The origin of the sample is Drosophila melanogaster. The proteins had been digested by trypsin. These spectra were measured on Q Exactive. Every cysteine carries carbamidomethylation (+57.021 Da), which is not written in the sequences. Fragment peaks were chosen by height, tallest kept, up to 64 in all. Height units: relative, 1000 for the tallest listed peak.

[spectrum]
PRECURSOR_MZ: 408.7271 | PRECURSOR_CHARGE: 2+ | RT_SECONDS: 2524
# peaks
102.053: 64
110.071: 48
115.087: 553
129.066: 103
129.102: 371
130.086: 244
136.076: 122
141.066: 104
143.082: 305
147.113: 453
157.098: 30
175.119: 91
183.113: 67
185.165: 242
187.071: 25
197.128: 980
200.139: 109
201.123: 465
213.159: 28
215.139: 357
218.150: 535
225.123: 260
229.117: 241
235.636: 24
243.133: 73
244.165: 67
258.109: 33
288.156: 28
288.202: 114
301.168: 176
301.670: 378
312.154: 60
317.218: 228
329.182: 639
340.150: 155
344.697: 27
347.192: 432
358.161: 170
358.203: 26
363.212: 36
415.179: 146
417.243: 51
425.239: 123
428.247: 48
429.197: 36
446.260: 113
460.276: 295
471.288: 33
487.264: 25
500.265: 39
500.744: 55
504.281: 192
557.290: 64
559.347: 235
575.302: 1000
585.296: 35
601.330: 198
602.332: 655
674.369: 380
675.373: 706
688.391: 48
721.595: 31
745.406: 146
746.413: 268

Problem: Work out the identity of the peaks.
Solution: 147.11 -> y1 +K, 317.22 -> y3 +GL, 446.26 -> y4 +E, 559.35 -> y5 +L, 674.37 -> y6 +D, 745.41 -> y7 +A, 143.08 -> b2 +AA, 258.11 -> b3 +D, 129.10 -> y1-18, 130.09 -> y1-17, 428.25 -> y4-18, 329.18 -> y6-17^2+, 115.09 -> a2, 340.15 -> DLE-18 internal, 358.16 -> DLE internal, 415.18 -> DLEG internal, 429.20 -> ADLE internal

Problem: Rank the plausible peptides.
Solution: AADLEGLK
Probability: 0.99

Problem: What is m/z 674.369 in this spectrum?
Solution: Ion: y6. m/z: 674.369. Corresponds to the last 6 residues (DLEGLK), charge 1+.